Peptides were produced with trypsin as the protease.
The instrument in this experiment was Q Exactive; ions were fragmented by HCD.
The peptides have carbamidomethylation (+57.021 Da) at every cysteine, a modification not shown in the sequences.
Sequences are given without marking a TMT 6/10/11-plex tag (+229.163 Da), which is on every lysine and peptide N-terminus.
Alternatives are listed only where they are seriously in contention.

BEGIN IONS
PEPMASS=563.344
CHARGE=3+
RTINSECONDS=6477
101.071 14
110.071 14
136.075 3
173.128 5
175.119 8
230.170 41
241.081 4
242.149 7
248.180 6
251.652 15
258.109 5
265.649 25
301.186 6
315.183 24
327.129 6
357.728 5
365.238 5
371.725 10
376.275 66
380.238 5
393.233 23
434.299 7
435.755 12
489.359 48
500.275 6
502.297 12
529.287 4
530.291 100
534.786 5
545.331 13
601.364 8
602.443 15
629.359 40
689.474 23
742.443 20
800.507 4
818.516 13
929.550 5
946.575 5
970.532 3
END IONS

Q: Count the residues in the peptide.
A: Residue count: 10.

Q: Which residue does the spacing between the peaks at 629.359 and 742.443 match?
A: A residue mass of 113.084, that of leucine or isoleucine (L/I), matches the observed gap of 113.084.

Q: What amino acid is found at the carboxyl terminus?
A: That is lysine (K).

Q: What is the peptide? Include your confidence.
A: YHVLQESLIK
Est. probability: 99%
Lower-ranked matches: none

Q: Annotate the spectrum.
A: {"530.291": "b2+", "376.275": "y1+", "489.359": "y2+", "230.170": "intact tag", "629.359": "b3+", "265.649": "b2++", "315.183": "b3++", "689.474": "y4+", "393.233": "b1+", "742.443": "b4+", "602.443": "y3+", "110.071": "imm H", "101.071": "imm Q", "818.516": "y5+", "502.297": "a2+", "435.755": "b5++", "371.725": "b4++", "601.364": "a3+", "242.149": "internal LQ", "500.275": "b6++", "534.786": "b7-H2O++", "929.550": "y6-NH3+", "365.238": "a1+", "946.575": "y6+", "258.109": "internal QE", "800.507": "y5-H2O+", "136.075": "imm Y"}

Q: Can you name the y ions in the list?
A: y1, y2, y3, y4, y5 and y6.

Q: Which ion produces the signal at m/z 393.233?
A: Peak at m/z 393.233, assigned b1+: the first residue (Y), charge 1+.

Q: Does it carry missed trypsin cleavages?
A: None were missed.

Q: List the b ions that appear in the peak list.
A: b1, b2, b3, b4, b5 and b6.